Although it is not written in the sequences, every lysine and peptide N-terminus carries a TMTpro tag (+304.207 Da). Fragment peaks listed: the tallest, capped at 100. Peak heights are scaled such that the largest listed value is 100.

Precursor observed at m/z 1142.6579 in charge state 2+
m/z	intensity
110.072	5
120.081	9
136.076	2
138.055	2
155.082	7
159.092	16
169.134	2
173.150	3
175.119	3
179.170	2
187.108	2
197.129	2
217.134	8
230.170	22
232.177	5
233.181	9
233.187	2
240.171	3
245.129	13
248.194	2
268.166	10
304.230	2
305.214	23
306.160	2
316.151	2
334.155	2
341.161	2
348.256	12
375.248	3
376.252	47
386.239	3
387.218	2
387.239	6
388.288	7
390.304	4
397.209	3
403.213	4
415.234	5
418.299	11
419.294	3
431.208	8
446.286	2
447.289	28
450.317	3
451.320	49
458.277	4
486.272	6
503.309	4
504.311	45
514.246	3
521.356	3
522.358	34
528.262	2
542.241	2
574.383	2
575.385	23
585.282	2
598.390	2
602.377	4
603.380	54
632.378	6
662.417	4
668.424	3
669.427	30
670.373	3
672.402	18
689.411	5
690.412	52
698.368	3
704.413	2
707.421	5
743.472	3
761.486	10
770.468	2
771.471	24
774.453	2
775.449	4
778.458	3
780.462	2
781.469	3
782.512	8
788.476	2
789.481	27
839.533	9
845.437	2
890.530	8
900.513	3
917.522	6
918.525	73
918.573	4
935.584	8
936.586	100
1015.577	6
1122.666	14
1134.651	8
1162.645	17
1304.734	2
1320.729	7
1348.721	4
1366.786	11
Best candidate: AAGVSVEPFWPGLFAK
Chance of being right: 99%
Cleavages seen: 15 of 15
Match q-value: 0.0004
Protein's organism: Mus musculus
Neutral mass: 2283.301 Da
Stretches of unproven order: none
Ions assigned: y1 at 451.320, y2 at 522.358, y3 at 669.427, y4 at 782.512, y5 at 839.533, y6 at 936.586, y7 at 1122.666, y9 at 1366.786, b1 at 376.252, b2 at 447.289, b3 at 504.311, b4 at 603.380, b5 at 690.412, b6 at 789.481, b7 at 918.525, b8 at 1015.577, b9 at 1162.645, b10 at 1348.721, b5-H2O at 672.402, b6-H2O at 771.471, b7-H2O at 900.513, a1 at 348.256, a2 at 419.294, a4 at 575.385, a5 at 662.417, a6 at 761.486, a7 at 890.530, a9 at 1134.651, a10 at 1320.729, int. PG at 155.082, int. VS at 187.108, int. PF-CO at 217.134, int. PF at 245.129, int. PGL at 268.166, int. FW-CO at 306.160, int. SVE at 316.151, int. FW at 334.155, int. WPG at 341.161, int. PGLF at 415.234, int. PFW at 431.208, int. PGLFA at 486.272, int. PFWP at 528.262, int. PFWPG at 585.282, int. PFWPGL at 698.368, F immonium at 120.081, W immonium at 159.092, tag ion at 305.214

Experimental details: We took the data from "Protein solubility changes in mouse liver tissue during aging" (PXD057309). Origin (species): Mus musculus. The sample: run type: fraction series; material: liver; fraction: 15. The proteins were cleaved with trypsin. Fragmentation by HCD; spectra measured on Orbitrap Exploris 480.